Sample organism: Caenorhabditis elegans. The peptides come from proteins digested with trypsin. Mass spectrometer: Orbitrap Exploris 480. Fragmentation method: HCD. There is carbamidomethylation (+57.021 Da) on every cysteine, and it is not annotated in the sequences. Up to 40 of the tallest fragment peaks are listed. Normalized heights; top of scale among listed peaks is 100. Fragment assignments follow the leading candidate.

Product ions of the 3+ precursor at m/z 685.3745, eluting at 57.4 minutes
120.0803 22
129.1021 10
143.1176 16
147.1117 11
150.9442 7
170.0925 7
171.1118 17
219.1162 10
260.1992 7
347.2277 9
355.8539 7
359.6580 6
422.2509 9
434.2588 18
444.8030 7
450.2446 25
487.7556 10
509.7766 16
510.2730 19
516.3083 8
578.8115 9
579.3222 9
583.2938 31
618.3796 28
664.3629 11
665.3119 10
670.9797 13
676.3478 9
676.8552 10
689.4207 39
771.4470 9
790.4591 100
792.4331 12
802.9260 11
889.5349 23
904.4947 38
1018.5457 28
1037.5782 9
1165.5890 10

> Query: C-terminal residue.
That is lysine (K).

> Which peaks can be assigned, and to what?
y1 +K = 147.1117 | y2 +L = 260.1992 | y3 +S = 347.2277 | y4 +S = 434.2588 | y6 +AI = 618.3796 | y7 +A = 689.4207 | y8 +T = 790.4591 | y9 +V = 889.5349 | y15++ = 802.9260 | b2 +VA = 171.1118 | b5 +AAH = 450.2446 | b9 = 904.4947 | b10 +N = 1018.5457 | b10++ = 509.7766 | b11 +M(ox) = 1165.5890 | b11++ = 583.2938 | y1-H2O = 129.1021 | y10-NH3++ = 510.2730 | a2 = 143.1176 | a5 = 422.2509 | imm(F) = 120.0803

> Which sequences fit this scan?
VAAAHPPFINM(ox)VTAAISSLK (prob. 0.99)

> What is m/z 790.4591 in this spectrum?
The ion y8 accounts for m/z 790.4591: the last 8 residues (TAAISSLK), charge 1+.

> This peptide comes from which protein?
Histone H1.2 (hil-2, P15796), residues 34 to 53.